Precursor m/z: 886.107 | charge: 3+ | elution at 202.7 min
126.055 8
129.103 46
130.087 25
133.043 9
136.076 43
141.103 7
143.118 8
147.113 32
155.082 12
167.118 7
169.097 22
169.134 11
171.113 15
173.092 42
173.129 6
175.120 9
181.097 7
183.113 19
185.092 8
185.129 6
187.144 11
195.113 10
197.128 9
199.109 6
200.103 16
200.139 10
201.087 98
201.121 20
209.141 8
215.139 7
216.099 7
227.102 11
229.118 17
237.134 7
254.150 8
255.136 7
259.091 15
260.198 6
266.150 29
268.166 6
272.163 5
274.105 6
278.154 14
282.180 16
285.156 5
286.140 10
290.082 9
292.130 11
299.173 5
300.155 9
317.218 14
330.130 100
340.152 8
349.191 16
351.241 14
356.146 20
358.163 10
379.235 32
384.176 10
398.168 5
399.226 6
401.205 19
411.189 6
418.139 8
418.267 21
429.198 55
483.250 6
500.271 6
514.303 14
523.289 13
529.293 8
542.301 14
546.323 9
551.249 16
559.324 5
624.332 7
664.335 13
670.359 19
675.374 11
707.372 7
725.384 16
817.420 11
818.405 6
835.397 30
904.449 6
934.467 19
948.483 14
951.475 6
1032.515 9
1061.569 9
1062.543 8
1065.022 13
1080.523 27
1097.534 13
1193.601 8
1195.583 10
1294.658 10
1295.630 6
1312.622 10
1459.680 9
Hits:
#1 AEEVVPPALYQFSQYVC(+57.02)EQTGLK, probability 0.99
Explained intensity: 65%
Neutral mass: 2655.299 Da
Assigned peaks:
b3: 330.130
b2: 201.087
b4: 429.198
y1-H2O: 129.103
immonium Y: 136.076
a2: 173.092
y1: 147.113
internal PPAL: 379.235
y7: 835.397
internal PPA: 266.150
y1-NH3: 130.087
internal PA: 169.097
y4: 418.267
y4-NH3^2: 201.121
internal PPALYQ: 670.359
a4: 401.205
y8: 934.467
internal EV: 229.118
internal PAL: 282.180
internal EE: 259.091
internal GL: 171.113
internal PPALY: 542.301
y3: 317.218
y9: 1097.534
y18^2: 1065.022
y6: 675.374
internal VP-CO: 169.134
internal YQ: 292.130
y11: 1312.622
internal EEV: 358.163
internal PP: 195.113
internal C(+57.02)E: 290.082
y12: 1459.680
immonium C(cam): 133.043
y5: 546.323
internal VP: 197.128
internal EEV-H2O: 340.152
internal TGL-H2O: 254.150
internal C(+57.02)EQ: 418.139
y5-NH3: 529.293
internal GL-CO: 143.118
internal PA-CO: 141.103
internal PP-CO: 167.118
internal SQ: 216.099
y2: 260.198
internal AL: 185.129
b4-H2O: 411.189
internal TGL: 272.163

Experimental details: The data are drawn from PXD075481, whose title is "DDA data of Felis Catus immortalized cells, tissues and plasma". The biological source of the sample is Felis catus. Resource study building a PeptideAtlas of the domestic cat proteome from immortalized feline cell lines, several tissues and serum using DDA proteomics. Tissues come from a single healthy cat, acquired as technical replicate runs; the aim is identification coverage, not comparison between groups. Recorded for this sample: material: brain tissue; health: healthy. The proteins underwent trypsin digestion. Recorded with HCD fragmentation (instrument: Q Exactive HF).